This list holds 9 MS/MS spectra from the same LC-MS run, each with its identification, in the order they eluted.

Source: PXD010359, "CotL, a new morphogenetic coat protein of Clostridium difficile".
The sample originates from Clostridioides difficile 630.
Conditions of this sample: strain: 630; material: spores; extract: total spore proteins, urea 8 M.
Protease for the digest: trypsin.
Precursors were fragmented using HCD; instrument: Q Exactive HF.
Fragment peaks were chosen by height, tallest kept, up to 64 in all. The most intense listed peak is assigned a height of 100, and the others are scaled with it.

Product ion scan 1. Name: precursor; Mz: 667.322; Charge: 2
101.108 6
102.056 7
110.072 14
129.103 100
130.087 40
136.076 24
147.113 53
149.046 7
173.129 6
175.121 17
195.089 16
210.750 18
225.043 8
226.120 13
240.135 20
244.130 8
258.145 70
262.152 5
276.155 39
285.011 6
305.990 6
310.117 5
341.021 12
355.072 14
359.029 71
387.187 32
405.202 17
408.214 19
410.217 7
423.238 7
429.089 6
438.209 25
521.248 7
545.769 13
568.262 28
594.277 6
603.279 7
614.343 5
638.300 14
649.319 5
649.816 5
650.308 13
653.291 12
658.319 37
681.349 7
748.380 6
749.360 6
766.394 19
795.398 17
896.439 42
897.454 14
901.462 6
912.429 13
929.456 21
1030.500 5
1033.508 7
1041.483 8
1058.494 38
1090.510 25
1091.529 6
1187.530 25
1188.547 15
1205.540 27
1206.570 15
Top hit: KDGHTNLYEEK - 99%
Assignments:
y1 147.113
y2 276.155
y3 405.202
y4 568.262
y5 681.349
y6 795.398
y7 896.439
y8 1033.508
y9 1090.510
y9++ 545.769
y10 1205.540
y10++ 603.279
b2 244.130
b4 438.209
b6 653.291
b7 766.394
b8 929.456
b9 1058.494
b10 1187.530
b10++ 594.277
y1-H2O 129.103
y1-NH3 130.087
y2-H2O 258.145
y3-H2O 387.187
b2-H2O 226.120
b5-H2O 521.248
b7-H2O 748.380
b7-NH3 749.360
b8-NH3 912.429
b9-NH3 1041.483
a1 101.108
a4 410.217
a8 901.462
a9 1030.500
prec-H2O++ 658.319
internal GH 195.089
internal DGH 310.117
immonium E 102.056
immonium H 110.072
immonium Y 136.076

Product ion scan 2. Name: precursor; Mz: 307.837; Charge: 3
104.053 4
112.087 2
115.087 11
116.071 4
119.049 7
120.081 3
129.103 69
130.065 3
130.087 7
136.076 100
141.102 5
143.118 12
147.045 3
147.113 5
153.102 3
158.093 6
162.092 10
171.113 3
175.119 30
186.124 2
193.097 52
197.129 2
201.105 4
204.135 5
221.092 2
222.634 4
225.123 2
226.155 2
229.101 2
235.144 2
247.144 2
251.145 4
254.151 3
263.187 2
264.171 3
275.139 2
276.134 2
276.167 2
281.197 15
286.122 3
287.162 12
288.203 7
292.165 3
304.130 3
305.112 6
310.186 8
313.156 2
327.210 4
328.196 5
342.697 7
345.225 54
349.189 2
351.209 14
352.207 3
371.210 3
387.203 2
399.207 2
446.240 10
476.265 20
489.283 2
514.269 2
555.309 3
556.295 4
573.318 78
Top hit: GYKPMGIR - 99%
Assignments:
y1 175.119
y2 288.203
y3 345.225
y4 476.265
y5 573.318
y5++ 287.162
y6++ 351.209
b2 221.092
b3 349.189
b4 446.240
y1-NH3 158.093
y3-NH3 328.196
y5-NH3 556.295
y6-NH3++ 342.697
a2 193.097
internal GI-CO 143.118
internal GI 171.113
internal PM-CO 201.105
internal KP 226.155
internal PM 229.101
internal YK-CO 264.171
internal PMG 286.122
internal YK 292.165
internal PMGI 399.207
immonium M 104.053
immonium R-NH3 112.087
immonium Y 136.076

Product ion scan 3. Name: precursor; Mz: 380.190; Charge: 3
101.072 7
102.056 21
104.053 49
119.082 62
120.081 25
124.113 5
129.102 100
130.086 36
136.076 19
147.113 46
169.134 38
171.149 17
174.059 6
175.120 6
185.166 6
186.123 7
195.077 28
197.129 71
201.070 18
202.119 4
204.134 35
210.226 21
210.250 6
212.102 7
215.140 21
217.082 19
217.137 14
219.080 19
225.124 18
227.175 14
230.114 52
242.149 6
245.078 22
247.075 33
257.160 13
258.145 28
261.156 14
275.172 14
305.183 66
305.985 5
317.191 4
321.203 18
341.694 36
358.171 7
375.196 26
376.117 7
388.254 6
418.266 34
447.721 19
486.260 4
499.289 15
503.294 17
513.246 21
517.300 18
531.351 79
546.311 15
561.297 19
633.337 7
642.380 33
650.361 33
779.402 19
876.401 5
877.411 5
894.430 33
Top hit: IMDEFKNNK - 99%
Assignments:
y1 147.113
y2 261.156
y3 375.196
y4 503.294
y5 650.361
y6 779.402
y7 894.430
y7++ 447.721
y8++ 513.246
y1-H2O 129.102
y1-NH3 130.086
y3-NH3 358.171
y4-NH3 486.260
y5-NH3 633.337
y7-NH3 877.411
a2 217.137
internal MDE 376.117
immonium E 102.056
immonium M 104.053
immonium F 120.081

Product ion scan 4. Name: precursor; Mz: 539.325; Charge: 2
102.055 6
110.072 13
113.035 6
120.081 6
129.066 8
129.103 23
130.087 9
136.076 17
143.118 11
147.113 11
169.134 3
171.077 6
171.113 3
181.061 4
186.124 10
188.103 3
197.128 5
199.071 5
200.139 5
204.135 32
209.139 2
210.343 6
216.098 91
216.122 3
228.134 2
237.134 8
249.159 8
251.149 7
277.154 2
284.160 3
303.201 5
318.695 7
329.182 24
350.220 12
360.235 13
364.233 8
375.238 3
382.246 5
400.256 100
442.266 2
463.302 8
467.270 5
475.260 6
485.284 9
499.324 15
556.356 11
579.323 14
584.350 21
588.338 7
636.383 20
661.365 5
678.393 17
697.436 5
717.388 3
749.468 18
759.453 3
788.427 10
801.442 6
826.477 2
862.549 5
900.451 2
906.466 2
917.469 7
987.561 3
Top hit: TNIIHVPVGK - 99%
Assignments:
y1 147.113
y2 204.135
y3 303.201
y4 400.256
y5 499.324
y6 636.383
y6++ 318.695
y7 749.468
y7++ 375.238
y8 862.549
b2 216.098
b3 329.182
b4 442.266
b5 579.323
b6 678.393
y1-H2O 129.103
y1-NH3 130.087
y2-H2O 186.124
y4-H2O 382.246
b2-NH3 199.071
b6-NH3 661.365
a2 188.103
internal VP-CO 169.134
internal VP 197.128
internal NI-CO 200.139
internal HV-CO 209.139
internal NI 228.134
internal HV 237.134
internal IH 251.149
internal IHV 350.220
internal IIH 364.233
internal IIHV 463.302
immonium H 110.072
Apparently also in the isolation window: RAVGTVIEAELDKGR [z=3] - y3 360.235, y4 475.260, b5 485.284, b6 584.350, b7 697.436, y6 717.388, y7 788.427, b8 826.477, y8 917.469

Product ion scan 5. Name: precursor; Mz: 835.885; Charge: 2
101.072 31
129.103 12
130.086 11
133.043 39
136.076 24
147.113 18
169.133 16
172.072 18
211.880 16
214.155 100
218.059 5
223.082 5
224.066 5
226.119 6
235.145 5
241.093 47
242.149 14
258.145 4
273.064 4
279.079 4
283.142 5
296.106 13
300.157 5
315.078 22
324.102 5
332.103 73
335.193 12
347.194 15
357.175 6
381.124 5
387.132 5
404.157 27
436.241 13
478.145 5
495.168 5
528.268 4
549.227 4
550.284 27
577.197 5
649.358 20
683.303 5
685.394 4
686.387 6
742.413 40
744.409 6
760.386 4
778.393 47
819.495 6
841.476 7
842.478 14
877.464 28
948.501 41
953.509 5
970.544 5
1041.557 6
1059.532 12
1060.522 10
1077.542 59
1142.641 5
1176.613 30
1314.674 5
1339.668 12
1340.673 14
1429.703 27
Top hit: NGC[Carbamidomethyl]YVEAVEVNTSTK - 99%
Assignments:
y1 147.113
y3 335.193
y4 436.241
y5 550.284
y6 649.358
y7 778.393
y8 877.464
y9 948.501
y10 1077.542
y11 1176.613
y12 1339.668
b2 172.072
b3 332.103
b4 495.168
y1-H2O 129.103
y1-NH3 130.086
y7-H2O 760.386
y10-H2O 1059.532
y10-NH3 1060.522
b3-NH3 315.078
b4-NH3 478.145
internal GC[Carbamidomethyl] 218.059
internal C[Carbamidomethyl]Y-CO 296.106
internal VEA 300.157
internal C[Carbamidomethyl]Y 324.102
internal GC[Carbamidomethyl]Y 381.124
immonium C(cam) 133.043
immonium Y 136.076
y12 M+1 1340.673

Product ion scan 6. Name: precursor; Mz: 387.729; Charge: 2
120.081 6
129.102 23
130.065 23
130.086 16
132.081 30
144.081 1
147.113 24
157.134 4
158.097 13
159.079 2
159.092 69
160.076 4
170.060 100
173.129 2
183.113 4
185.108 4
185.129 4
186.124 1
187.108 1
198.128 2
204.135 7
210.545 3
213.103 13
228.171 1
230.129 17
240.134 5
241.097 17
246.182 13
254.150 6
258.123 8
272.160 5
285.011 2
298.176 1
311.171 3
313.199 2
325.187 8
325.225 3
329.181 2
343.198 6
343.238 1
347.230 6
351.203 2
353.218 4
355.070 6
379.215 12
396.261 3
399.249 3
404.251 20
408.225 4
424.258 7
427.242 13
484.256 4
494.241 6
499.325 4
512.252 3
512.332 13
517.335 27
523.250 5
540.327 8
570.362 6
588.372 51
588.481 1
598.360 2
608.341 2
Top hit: WAIGTVK - 99%
Assignments:
y1 147.113
y2 246.182
y3 347.230
y4 404.251
y5 517.335
y6 588.372
b2 258.123
y1-H2O 129.102
y1-NH3 130.086
y2-H2O 228.171
y5-H2O 499.325
y6-H2O 570.362
a2 230.129
prec-NH3++ 379.215
internal AI-CO 157.134
internal AI 185.129
internal IGT-H2O 254.150
internal IGT 272.160
internal AIGT 343.198
immonium W 159.092

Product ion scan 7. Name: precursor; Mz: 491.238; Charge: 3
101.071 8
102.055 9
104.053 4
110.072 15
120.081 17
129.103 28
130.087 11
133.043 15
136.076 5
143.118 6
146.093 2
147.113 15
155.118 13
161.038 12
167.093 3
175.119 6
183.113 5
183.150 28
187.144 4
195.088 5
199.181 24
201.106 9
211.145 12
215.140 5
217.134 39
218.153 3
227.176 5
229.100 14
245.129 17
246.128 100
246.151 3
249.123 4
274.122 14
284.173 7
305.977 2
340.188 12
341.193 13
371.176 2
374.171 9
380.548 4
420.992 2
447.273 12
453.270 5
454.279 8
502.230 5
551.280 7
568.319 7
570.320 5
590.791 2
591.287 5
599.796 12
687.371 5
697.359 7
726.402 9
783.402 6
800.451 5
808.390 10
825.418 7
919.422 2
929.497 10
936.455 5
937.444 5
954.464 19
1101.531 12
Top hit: C[Carbamidomethyl]LPFEQENLGHK - 99%
Assignments:
y1 147.113
y2 284.173
y3 341.193
y4 454.279
y5 568.319
y6 697.359
y7 825.418
y8 954.464
y9 1101.531
y10++ 599.796
b2 274.122
b3 371.176
y1-H2O 129.103
y1-NH3 130.087
y7-NH3 808.390
y8-H2O 936.455
y8-NH3 937.444
y10-H2O++ 590.791
y10-NH3++ 591.287
a1 133.043
a2 246.128
internal GH-CO 167.093
internal LP-CO 183.150
internal GH 195.088
internal LP 211.145
internal PF-CO 217.134
internal PF 245.129
internal PFE 374.171
internal PFEQ 502.230
immonium Q 101.071
immonium E 102.055
immonium H 110.072
immonium F 120.081

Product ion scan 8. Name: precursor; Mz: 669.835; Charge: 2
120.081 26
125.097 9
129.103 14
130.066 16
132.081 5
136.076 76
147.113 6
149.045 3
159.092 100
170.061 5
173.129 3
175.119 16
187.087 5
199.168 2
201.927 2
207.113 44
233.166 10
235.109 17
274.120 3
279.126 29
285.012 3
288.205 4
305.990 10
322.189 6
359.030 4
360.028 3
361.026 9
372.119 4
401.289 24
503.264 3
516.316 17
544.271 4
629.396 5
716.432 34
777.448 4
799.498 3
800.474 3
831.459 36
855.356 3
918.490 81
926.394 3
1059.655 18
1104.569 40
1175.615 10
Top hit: YAWSDSIDILR - 99%
Assignments:
y1 175.119
y2 288.205
y3 401.289
y4 516.316
y5 629.396
y6 716.432
y7 831.459
y8 918.490
y9 1104.569
y10 1175.615
b2 235.109
y9-NH3++ 544.271
a2 207.113
internal WS 274.120
immonium Y 136.076
immonium W 159.092

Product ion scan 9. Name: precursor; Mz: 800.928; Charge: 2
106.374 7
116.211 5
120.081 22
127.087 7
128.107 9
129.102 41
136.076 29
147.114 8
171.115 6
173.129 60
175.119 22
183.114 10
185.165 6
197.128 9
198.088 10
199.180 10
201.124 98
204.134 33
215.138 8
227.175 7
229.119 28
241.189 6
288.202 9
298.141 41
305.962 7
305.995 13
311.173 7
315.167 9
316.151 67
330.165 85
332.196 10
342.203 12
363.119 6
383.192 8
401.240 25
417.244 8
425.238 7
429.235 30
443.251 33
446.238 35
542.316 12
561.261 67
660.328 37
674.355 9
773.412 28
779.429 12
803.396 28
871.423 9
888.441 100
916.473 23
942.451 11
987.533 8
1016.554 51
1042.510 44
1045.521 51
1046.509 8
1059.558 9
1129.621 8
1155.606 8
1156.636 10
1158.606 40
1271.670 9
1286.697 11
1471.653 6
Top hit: SLEILELEQEEIR - 99%
Assignments:
y1 175.119
y2 288.202
y3 417.244
y5 674.355
y6 803.396
y7 916.473
y8 1045.521
y9 1158.606
y10 1271.670
b2 201.124
b3 330.165
b4 443.251
b2-H2O 183.114
b4-H2O 425.238
a2 173.129